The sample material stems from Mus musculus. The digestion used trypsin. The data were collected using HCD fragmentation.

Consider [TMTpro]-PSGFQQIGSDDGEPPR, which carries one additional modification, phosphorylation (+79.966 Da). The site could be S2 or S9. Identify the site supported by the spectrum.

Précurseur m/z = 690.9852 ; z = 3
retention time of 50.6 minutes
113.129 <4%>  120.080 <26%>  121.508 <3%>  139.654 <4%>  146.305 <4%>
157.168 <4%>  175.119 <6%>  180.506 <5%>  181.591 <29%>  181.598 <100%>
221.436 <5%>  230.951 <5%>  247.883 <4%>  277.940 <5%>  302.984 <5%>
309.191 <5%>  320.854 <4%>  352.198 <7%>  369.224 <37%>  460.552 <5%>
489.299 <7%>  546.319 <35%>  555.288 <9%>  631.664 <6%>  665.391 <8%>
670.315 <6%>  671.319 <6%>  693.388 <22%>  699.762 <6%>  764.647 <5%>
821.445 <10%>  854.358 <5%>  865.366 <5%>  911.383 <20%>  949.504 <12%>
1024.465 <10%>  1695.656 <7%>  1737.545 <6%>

Looking at b(3) at 546.319, b(4) at 693.388 and b(6) at 949.504, the match is with S9, not with S2. The position is S9, as in [TMTpro]-PSGFQQIGS[Phospho]DDGEPPR.

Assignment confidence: 99%
Peak assignments: 175.12 y(1), 369.22 y(3), 555.29 y(5), 670.32 y(6), 489.30 b(2), 546.32 b(3), 693.39 b(4), 821.45 b(5), 949.50 b(6), 352.20 y(3)-NH3, 854.36 y(8)-H3PO4, 911.38 y(9)-H3PO4, 1024.47 y(10)-H3PO4, 665.39 a(4), 120.08 Imm-F